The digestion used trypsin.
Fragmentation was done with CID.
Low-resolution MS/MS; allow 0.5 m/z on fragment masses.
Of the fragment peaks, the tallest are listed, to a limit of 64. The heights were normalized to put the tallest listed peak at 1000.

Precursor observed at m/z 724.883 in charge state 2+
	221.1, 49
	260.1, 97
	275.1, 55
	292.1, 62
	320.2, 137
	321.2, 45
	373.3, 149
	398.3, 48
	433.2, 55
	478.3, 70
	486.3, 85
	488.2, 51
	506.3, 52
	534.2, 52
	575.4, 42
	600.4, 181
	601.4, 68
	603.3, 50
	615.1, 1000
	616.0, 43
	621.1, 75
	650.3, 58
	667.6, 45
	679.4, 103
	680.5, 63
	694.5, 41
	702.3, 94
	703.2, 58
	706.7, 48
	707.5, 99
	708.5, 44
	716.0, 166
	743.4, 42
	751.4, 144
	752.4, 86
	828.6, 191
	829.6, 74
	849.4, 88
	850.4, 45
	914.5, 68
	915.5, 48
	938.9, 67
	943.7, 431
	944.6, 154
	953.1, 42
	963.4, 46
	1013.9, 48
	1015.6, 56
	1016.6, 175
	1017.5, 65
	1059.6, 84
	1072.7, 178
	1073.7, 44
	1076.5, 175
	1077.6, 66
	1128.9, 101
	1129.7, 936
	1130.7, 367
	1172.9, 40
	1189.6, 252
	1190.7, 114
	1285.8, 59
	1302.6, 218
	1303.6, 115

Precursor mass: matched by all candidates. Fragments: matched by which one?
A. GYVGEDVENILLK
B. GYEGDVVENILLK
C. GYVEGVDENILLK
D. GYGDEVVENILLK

It is A, GYVGEDVENILLK.

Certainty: secure, 99%
Peak identities: b2 at 221.1; y2 at 260.1; a3 at 292.1; b3 at 320.2; y3 at 373.3; a5 at 478.3; y4 at 486.3; b5-H2O at 488.2; b5 at 506.3; y5 at 600.4; y5 iso1 at 601.4; b6-H2O at 603.3; y11++ at 615.1; b6 at 621.1; b7-H2O at 702.3; parent-H2O++ at 716.0; y7 at 828.6; y7 iso1 at 829.6; b8 at 849.4; b8 iso1 at 850.4; y8 at 943.7; y8 iso1 at 944.6; b9 at 963.4; b10-NH3 at 1059.6; y9 at 1072.7; y9 iso1 at 1073.7; b10 at 1076.5; b10 iso1 at 1077.6; y10 at 1129.7; y10 iso1 at 1130.7; b11 at 1189.6; b11 iso1 at 1190.7; b12-NH3 at 1285.8; b12 at 1302.6; b12 iso1 at 1303.6